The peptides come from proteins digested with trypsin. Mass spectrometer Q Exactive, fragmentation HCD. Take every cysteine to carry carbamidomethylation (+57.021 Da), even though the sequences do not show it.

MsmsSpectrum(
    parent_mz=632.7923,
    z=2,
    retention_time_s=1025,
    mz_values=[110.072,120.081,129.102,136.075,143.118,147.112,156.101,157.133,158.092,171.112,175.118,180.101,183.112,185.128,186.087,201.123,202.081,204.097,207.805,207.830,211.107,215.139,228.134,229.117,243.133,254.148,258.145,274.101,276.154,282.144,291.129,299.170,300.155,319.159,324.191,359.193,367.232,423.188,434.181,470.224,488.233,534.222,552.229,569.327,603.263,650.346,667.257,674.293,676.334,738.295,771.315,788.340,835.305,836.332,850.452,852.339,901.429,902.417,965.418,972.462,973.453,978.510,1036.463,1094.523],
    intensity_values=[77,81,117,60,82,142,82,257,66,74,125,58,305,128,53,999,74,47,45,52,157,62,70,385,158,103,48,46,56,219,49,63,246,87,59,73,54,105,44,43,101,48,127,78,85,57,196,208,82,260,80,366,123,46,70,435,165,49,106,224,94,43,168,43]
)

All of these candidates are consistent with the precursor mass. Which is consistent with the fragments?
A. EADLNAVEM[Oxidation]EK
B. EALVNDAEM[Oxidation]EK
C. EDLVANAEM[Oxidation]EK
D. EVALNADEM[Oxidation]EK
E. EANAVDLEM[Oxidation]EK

D = EVALNADEM[Oxidation]EK. Ion matches (b and y): 4 for A, 6 for B, 4 for C, 11 for D and 4 for E.

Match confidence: near certain
Annotation:
m/z 201.12: a2+
m/z 852.34: y7+
m/z 229.12: b2+
m/z 788.34: y7-CH4SO+
m/z 738.30: y6+
m/z 157.13: internal AL-CO
m/z 300.16: b3+
m/z 972.46: y9-CH4SO+
m/z 282.14: b3-H2O+
m/z 674.29: y6-CH4SO+
m/z 667.26: y5+
m/z 1036.46: y9+
m/z 211.11: b2-H2O+
m/z 147.11: y1+
m/z 185.13: internal AL
m/z 552.23: y4+
m/z 835.31: y7-NH3+
m/z 129.10: y1-H2O+
m/z 965.42: y8+
m/z 423.19: y3+
m/z 488.23: y4-CH4SO+
m/z 603.26: y5-CH4SO+
m/z 143.12: internal VA-CO
m/z 171.11: internal VA
m/z 359.19: y3-CH4SO+
m/z 228.13: internal LN
m/z 158.09: internal NA-CO
m/z 299.17: internal ALN
m/z 276.15: y2+
m/z 186.09: internal NA
m/z 534.22: y4-H2O+
m/z 258.15: y2-H2O+